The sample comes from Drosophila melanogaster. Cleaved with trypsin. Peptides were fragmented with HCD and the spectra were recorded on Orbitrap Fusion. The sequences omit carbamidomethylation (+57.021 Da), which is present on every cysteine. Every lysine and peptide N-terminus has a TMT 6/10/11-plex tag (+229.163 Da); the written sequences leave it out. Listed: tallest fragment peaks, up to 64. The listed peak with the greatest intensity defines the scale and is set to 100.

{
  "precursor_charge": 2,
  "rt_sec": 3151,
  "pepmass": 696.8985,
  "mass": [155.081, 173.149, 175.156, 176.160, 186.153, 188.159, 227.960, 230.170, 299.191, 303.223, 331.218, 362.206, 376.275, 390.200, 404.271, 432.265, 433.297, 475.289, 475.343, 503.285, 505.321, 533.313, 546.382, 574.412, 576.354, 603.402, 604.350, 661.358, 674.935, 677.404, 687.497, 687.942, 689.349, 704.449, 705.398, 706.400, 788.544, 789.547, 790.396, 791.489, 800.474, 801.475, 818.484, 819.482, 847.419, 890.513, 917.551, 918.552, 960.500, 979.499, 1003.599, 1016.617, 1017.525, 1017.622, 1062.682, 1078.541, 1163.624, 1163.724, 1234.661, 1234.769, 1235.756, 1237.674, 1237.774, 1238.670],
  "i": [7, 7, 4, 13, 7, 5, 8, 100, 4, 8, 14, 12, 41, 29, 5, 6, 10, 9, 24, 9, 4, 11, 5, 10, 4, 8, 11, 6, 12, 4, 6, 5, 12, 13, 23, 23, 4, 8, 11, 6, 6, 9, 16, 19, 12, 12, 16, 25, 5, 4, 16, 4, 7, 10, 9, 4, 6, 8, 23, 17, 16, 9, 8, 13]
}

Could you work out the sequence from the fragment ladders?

Given a precursor m/z of 696.8985 and a charge of 2+, the neutral mass equals 1391.782 Da.

y series read C-terminus first; origin at water plus a proton (19.018):
y1 376.275: +357.257 = K(+229.16)
y2 433.297: +57.022 = G
y3 546.382: +113.085 = L/I
y4 603.402: +57.020 = G
y5 704.449: +101.047 = T
y 890.513: +186.064 = a gap that may be W, or A + D, or E + G (this step gives no order)
y 1003.599: +113.086 = L/I
The last y ion falls 389.19 short of MH+, which corresponds to C(+57.02) with the terminal +229.16

b series, read from the N-terminus, beginning at a proton (1.007):
b1 390.200: +389.193 = C(+57.02) with the terminal +229.16
b2 503.285: +113.085 = L/I
b 689.349: +186.064 = a gap that may be W, or A + D, or E + G (this step gives no order)
b 790.396: +101.047 = T
b 847.419: +57.023 = G
b 960.500: +113.081 = L/I
b 1017.525: +57.025 = G
Final b -> MH+ less water: 357.25 = K(+229.16)

Sequence with mass gaps: CL{186.064}TGLGK. L = Leu or Ile.

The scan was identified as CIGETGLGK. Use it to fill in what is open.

GE weighs 186.064, for the gap of 186.064.
The whole peptide comes to 1391.785 Da, against 1391.782 measured.

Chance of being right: 0.99
Assignments: 230.170 is whole tag; 362.206 is a1+; 376.275 is y1+; 390.200 is b1+; 433.297 is y2+; 475.289 is a2+; 503.285 is b2+; 546.382 is y3+; 603.402 is y4+; 661.358 is a4+; 689.349 is b4+; 704.449 is y5+; 790.396 is b5+; 847.419 is b6+; 890.513 is y7+; 960.500 is b7+; 1003.599 is y8+; 1017.525 is b8+